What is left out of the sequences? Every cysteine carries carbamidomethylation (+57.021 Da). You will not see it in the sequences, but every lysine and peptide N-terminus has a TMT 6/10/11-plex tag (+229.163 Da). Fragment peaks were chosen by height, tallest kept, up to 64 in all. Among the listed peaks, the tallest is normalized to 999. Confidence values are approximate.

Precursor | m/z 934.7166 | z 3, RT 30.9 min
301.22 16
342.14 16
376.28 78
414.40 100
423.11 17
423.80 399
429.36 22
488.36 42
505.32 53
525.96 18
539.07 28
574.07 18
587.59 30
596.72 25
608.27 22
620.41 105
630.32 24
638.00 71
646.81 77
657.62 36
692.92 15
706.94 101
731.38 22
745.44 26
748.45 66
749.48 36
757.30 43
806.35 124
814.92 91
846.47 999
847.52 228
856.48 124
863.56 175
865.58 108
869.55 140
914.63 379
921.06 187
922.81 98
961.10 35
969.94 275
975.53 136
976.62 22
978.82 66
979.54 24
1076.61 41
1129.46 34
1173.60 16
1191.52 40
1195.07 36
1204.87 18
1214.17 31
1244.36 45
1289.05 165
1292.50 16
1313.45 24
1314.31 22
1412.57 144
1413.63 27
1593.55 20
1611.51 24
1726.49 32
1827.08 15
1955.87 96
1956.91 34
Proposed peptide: AISEDS[Phospho]GCDS[Phospho]VTDTEPEDEK 0.98
Theoretical neutral mass: 2801.1281 Da; Backbone bonds with an ion: 14 of 19; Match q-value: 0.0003; Taxon: Homo sapiens
Interpreted peaks:
m/z 301.22: b1
m/z 376.28: y1
m/z 414.40: b2
m/z 423.80: y5(2+)
m/z 505.32: y2
m/z 620.41: y3
m/z 630.32: b4
m/z 646.81: y9(2+)
m/z 706.94: b11-98(2+)
m/z 745.44: b5
m/z 757.30: b12-98(2+)
m/z 806.35: b12(2+)
m/z 814.92: b13-98(2+)
m/z 846.47: y5
m/z 847.52: y5 M+1
m/z 863.56: b13(2+)
m/z 865.58: b14-98(2+)
m/z 914.63: b14(2+)
m/z 969.94: b15-18(2+)
m/z 975.53: y6
m/z 976.62: y6 M+1
m/z 1076.61: y7
m/z 1129.46: b8
m/z 1191.52: y8
m/z 1195.07: y18(2+)
m/z 1214.17: b19(2+)
m/z 1244.36: b9
m/z 1313.45: b10-98
m/z 1314.31: b10-98 M+1
m/z 1412.57: b11-98
m/z 1413.63: b11-98 M+1
m/z 1593.55: b12-18
m/z 1611.51: b12
m/z 1955.87: b16-98
m/z 1956.91: b16-98 M+1

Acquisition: The biological material was derived from Homo sapiens. Recorded for this sample: strain: ALL-5 primary acute lymphoblastic leukemia cells; material: cells (G1 phase, elutriated); health: acute lymphoblastic leukemia; medium: Iscove's Modified Dulbecco's Medium with supplements; extract: phosphopeptide enriched (TiO2 and Fe-NTA). Cleaved with trypsin. Mass spectrometer used: Orbitrap Fusion Lumos. Fragments were measured at unit resolution, so match them within 0.5 m/z.